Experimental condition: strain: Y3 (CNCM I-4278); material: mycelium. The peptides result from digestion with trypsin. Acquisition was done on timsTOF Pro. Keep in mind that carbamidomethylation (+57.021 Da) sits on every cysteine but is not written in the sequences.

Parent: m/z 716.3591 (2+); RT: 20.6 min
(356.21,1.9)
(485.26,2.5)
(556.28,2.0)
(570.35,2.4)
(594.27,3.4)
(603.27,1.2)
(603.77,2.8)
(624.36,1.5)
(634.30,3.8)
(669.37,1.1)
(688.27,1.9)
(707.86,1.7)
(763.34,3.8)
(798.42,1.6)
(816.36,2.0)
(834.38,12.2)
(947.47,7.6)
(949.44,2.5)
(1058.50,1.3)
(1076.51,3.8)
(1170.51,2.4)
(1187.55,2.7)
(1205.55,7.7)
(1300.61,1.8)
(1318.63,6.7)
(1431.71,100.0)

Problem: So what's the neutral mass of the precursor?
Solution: Applying (m/z − 1.00728) × 2 yields 1430.704 Da.

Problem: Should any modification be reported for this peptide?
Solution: No.

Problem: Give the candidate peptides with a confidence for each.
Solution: LLEELAEEDDKK (secure, 99%)

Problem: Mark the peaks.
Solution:
1431.71 → p
834.38 → y7
1205.55 → y10
947.47 → y8
1318.63 → y11
763.34 → y6
1076.51 → y9
634.30 → y5
594.27 → y10-H2O++
1187.55 → y10-H2O
485.26 → b4
816.36 → y7-H2O
356.21 → b3
1300.61 → y11-H2O
707.86 → p-NH3++
798.42 → b7
1058.50 → y9-H2O
603.27 → y10++
669.37 → b6

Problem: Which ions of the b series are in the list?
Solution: b3, b4, b6 and b7.

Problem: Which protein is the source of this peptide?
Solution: Stress response protein NST1 (PDIGIT_LOCUS13417, A0A9W4USC9), residues 447 to 458.